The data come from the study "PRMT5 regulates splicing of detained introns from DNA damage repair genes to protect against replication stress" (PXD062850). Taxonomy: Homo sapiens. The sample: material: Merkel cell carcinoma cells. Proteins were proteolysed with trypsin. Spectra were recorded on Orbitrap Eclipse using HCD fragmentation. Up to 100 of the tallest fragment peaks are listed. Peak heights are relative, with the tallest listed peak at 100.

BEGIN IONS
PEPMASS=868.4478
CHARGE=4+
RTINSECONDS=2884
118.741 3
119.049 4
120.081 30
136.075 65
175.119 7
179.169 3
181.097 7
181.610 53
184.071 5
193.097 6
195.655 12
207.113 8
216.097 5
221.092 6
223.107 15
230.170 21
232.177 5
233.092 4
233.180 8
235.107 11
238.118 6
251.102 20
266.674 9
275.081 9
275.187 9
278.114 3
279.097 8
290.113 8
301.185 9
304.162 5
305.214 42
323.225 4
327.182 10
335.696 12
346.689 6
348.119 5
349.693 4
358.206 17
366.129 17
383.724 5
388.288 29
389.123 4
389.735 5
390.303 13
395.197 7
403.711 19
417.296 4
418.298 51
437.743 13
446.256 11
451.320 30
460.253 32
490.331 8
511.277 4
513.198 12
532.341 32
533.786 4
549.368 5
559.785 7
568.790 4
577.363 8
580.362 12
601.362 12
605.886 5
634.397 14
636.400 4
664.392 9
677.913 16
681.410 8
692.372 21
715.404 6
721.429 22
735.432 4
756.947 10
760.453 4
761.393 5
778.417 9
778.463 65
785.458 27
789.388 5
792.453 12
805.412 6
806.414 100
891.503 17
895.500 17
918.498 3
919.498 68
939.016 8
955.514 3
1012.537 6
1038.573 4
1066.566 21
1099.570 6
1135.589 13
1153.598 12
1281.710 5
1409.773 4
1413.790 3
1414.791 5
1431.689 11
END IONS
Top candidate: (tmtpro)-INC(cam)NIFSYDYSGYGASSGK(tmtpro)PTEK(tmtpro)
Conf.: 0.99
PTMs: a TMTpro tag on the N-terminus, carbamidomethylation on C3, a TMTpro tag on K19 and a TMTpro tag on K23; Elemental formula: C136[13C]21H239N31[15N]6O48S; Calculated monoisotopic mass: 3469.7646 Da; Mass error: -0.7 ppm; Matched intensity: 67%; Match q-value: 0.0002; Organism: Homo sapiens; Neutral mass: 3469.762 Da; Residues the ladder does not order: Y8-D9, G12-Y13
Identified fragments:
* 451.320 = y1
* 580.362 = y2
* 681.410 = y3
* 778.463 = y4
* 389.735 = y4^2+
* 605.886 = y5^2+
* 634.397 = y6^2+
* 677.913 = y7^2+
* 721.429 = y8^2+
* 756.947 = y9^2+
* 785.458 = y10^2+
* 895.500 = y12^2+
* 939.016 = y13^2+
* 418.298 = b1
* 532.341 = b2
* 692.372 = b3
* 806.414 = b4
* 919.498 = b5
* 1066.566 = b6
* 1153.598 = b7
* 1431.689 = b9
* 760.453 = y4-18
* 789.388 = b4-17
* 1135.589 = b7-18
* 390.303 = a1
* 778.417 = a4
* 891.503 = a5
* 1038.573 = a6
* 193.097 = internal GY-28
* 207.113 = internal FS-28
* 216.097 = internal GAS
* 221.092 = internal GY
* 223.107 = internal SY-28
* 233.092 = internal SY-18
* 235.107 = internal FS
* 251.102 = internal SY
* 275.081 = internal NC(cam)
* 278.114 = internal GYG
* 279.097 = internal YD
* 348.119 = internal SYD-18
* 366.129 = internal SYD
* 389.123 = internal NC(cam)N
* 490.331 = internal GK(tmtpro)
* 513.198 = internal FSYD
* 577.363 = internal SGK(tmtpro)
* 664.392 = internal SSGK(tmtpro)
* 120.081 = imm(F)
* 136.075 = imm(Y)
* 305.214 = intact tag